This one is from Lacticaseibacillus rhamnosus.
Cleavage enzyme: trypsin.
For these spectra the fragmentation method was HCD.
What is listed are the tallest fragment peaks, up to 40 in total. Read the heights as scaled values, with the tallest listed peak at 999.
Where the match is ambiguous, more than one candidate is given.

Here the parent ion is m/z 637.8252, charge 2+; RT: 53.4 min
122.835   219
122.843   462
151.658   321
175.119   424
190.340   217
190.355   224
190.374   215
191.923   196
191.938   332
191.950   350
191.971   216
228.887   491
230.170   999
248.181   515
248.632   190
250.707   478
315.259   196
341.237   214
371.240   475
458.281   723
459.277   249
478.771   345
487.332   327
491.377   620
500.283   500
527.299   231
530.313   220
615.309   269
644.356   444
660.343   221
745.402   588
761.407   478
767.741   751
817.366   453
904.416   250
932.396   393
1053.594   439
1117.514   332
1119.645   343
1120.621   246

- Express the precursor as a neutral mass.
  That works out to 1273.636 Da: (m/z − 1.00728) × 2.

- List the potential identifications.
  - (+229.16)-IN(+0.98)SDDEPVR | firm, 99%

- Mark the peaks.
  y1+ = 175.12, tag ion = 230.17, a1+ = 315.26, y3+ = 371.24, b2+ = 458.28, y4+ = 500.28, b3-H2O+ = 527.30, y5+ = 615.31, b4+ = 660.34, y7+ = 817.37, b6+ = 904.42, y8+ = 932.40

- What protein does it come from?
  Phosphate acyltransferase (plsX, A0A1Y0E0C4), residues 61 to 69.

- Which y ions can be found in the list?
  y1, y3, y4, y5, y7 and y8.

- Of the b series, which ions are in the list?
  b2, b4 and b6.